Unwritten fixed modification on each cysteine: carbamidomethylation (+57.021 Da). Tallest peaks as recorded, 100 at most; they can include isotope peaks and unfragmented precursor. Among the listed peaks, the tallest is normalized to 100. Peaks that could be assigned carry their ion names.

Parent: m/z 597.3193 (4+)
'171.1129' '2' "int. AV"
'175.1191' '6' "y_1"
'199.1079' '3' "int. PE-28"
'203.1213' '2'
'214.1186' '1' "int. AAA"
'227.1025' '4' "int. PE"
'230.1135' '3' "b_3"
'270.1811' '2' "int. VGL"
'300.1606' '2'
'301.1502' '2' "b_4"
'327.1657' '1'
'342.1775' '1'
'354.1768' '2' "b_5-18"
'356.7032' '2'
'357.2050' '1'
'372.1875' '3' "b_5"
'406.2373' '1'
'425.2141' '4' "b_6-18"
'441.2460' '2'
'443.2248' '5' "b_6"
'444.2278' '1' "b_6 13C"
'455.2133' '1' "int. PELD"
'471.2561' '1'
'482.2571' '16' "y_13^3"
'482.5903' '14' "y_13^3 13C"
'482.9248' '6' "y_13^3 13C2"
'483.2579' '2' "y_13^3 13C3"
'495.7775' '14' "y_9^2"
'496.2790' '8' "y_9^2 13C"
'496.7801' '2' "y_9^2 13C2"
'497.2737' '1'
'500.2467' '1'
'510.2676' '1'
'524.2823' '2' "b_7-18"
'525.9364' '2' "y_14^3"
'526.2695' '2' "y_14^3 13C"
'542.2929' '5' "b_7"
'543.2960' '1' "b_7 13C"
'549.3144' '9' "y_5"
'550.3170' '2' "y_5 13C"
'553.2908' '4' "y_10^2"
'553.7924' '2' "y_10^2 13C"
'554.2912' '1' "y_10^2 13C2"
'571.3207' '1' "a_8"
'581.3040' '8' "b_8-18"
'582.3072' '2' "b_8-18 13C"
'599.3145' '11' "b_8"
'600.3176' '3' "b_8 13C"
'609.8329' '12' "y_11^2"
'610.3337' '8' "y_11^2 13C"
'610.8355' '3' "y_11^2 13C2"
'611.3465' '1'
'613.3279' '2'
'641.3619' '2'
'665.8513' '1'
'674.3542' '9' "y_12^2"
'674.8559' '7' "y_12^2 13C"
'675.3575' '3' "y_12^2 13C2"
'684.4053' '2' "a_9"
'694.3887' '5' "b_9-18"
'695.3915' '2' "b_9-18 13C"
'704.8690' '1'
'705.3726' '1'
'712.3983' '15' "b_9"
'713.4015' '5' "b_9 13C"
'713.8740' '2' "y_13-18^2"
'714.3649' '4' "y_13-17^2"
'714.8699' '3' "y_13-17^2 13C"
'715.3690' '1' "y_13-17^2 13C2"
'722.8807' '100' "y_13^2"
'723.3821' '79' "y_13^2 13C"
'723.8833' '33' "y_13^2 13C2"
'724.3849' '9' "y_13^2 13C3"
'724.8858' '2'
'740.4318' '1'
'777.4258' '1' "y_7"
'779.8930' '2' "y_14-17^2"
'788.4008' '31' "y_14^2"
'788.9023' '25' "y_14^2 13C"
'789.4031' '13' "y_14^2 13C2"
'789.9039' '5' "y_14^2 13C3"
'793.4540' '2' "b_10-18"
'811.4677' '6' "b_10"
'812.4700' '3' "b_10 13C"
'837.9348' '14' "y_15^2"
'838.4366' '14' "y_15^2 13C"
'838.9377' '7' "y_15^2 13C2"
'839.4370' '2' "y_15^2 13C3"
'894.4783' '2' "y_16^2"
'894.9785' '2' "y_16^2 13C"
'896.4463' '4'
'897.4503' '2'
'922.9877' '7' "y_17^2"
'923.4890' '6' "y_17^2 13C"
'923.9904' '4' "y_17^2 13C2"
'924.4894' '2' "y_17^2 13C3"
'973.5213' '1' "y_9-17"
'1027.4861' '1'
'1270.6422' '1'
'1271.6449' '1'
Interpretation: TGAAAAVGLVMPELDGRLDGFAVR [99%]
Formula: C104H172N30O32S | Calculated mass: 2385.2475 Da | Matched intensity: 94% | Cleavages seen: 16 of 23 | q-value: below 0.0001 | Order not shown by the fragments: T1-A3, G16-R17, L18-D19, G20-V23

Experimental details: Species sampled: Cupriavidus necator H16. Experimental condition: strain: H16 (DSM 428); genome: GCA_000009285.2; material: whole cells; setting: chemostat steady state; medium: minimal medium, ammonium limitation (fructose carbon source); dilution rate: 0.20 per hour. Proteolysis: trypsin. Precursors were fragmented using HCD; instrument: Q Exactive HF.